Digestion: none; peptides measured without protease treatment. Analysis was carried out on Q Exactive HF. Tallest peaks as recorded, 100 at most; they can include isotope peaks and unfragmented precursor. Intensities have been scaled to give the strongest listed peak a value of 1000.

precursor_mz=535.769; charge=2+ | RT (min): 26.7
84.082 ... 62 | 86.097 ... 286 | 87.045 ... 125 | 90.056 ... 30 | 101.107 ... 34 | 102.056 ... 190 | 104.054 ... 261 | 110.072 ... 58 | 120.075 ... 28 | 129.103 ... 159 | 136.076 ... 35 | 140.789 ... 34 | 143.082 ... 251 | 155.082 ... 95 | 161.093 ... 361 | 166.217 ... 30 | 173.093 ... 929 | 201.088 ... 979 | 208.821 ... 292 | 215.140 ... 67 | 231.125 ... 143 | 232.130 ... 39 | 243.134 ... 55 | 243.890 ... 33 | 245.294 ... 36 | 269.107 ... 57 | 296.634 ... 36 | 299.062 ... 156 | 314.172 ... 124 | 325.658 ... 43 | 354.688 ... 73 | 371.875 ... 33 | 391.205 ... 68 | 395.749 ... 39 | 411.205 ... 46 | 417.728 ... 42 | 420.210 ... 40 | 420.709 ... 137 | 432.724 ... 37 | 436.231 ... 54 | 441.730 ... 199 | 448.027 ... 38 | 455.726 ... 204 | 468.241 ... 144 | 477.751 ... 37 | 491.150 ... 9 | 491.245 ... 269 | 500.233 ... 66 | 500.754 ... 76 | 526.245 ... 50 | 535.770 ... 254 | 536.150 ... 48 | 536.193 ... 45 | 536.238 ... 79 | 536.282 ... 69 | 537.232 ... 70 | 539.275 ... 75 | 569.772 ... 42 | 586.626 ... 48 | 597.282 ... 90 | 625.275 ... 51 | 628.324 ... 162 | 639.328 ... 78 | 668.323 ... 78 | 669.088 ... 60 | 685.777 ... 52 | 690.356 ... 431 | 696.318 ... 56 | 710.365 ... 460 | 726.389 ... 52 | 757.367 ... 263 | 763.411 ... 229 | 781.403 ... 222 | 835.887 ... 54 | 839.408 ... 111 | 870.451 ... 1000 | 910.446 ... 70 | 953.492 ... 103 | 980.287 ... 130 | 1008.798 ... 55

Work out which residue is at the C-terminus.
Residue: alanine (A).

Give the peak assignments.
90.06 y1; 161.09 y2; 500.23 y5; 628.32 y6; 757.37 y7; 870.45 y8; 201.09 b2; 314.17 b3; 354.69 b6^2; 839.41 b7; 420.21 b7^2; 910.45 b8; 455.73 b8^2; 491.25 b9^2; 143.08 y2-H2O; 690.36 b6-H2O; 411.21 b7-H2O^2; 173.09 a2; 535.77 prec^2; 215.14 int EL-CO; 243.13 int EL; 269.11 int HM; 468.24 int KHMA; 526.25 int EKHM; 84.08 K-NH3 immonium; 86.10 L/I immonium; 101.11 K immonium; 102.06 E immonium; 104.05 M immonium; 110.07 H immonium

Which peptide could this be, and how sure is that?
AELEKHMAAA
Confidence: firm, 99%

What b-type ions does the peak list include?
b2, b3, b6, b7, b8 and b9.

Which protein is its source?
Ribosome-binding protein 1 (RRBP1, Q9P2E9), residues 1203 to 1212.

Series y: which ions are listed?
y1, y2, y5, y6, y7 and y8.